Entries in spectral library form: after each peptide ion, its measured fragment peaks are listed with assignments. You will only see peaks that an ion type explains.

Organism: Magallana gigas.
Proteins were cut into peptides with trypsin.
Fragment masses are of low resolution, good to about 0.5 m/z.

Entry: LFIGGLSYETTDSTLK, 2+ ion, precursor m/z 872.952
448.32	8	y4
460.40	8	a5
488.34	15	b5
563.34	8	y5
573.39	19	a6
601.30	20	b6
664.29	15	y6
670.43	8	b7-18
688.42	7	b7
734.03	15	y14-18^2
743.05	97	y14^2
765.44	26	y7
766.51	10	y7 M+1
807.43	8	y15-18^2
816.54	10	y15^2
833.46	8	b8-18
851.39	12	b8
863.68	42	precursor-18^2
894.42	34	y8
895.46	14	y8 M+1
980.47	10	b9
1057.45	48	y9
1058.47	20	y9 M+1
1144.51	100	y10
1145.50	38	y10 M+1
1257.60	13	y11
1314.63	19	y12
1315.61	14	y12 M+1
1371.66	53	y13
1372.63	23	y13 M+1
1484.74	12	y14
1485.85	9	y14 M+1
Probability: 0.99